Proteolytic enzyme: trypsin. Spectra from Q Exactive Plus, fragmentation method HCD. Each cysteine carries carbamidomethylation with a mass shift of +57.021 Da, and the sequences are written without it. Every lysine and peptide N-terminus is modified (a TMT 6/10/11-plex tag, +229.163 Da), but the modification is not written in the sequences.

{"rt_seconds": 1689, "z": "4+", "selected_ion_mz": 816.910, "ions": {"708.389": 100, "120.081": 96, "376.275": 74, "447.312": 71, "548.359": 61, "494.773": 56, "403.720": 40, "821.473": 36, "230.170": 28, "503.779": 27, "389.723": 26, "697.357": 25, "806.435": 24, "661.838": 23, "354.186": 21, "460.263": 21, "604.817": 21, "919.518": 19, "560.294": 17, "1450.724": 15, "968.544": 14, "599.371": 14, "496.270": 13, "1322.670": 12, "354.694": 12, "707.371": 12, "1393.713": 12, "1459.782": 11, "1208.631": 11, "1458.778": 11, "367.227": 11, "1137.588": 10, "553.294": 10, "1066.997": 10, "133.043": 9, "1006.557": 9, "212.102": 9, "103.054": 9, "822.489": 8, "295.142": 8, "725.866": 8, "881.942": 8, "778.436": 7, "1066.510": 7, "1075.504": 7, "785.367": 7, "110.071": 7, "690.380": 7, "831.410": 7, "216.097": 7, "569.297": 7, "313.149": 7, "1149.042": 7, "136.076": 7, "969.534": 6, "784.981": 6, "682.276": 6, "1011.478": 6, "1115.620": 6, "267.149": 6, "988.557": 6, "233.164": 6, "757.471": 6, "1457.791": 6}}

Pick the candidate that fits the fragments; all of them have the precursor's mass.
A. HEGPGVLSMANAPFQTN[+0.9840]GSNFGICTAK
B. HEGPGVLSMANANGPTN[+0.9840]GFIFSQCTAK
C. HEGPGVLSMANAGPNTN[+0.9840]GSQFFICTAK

C. Matched b and y ion counts: 25 for A, 26 for B and 33 for C.

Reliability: strong
Explained peaks: 110.071 is Imm-H, 120.081 is Imm-F, 133.043 is Imm-C(cam), 212.102 is int. PN, 216.097 is int. NT, 230.170 is intact tag, 267.149 is int. FF-CO, 295.142 is int. FF, 313.149 is int. PNT, 354.186 is b5++, 354.694 is y4++, 367.227 is b1, 376.275 is y1, 403.720 is b6++, 447.312 is y2, 460.263 is b7++, 494.773 is b8-H2O++, 496.270 is b2, 503.779 is b8++, 548.359 is y3, 553.294 is b3, 560.294 is b9-H2O++, 569.297 is b9++, 604.817 is b10++, 661.838 is b11++, 690.380 is y4-H2O, 697.357 is b12++, 707.371 is b5, 708.389 is y4, 725.866 is b13++, 778.436 is a6, 806.435 is b6, 821.473 is y5, 831.410 is b15++, 881.942 is b16++, 919.518 is b7, 968.544 is y6, 1006.557 is b8, 1011.478 is b19++, 1066.510 is b20-H2O++, 1066.997 is b20-NH3++, 1075.504 is b20++, 1137.588 is b9, 1149.042 is b21++, 1208.631 is b10, 1322.670 is b11, 1393.713 is b12, 1450.724 is b13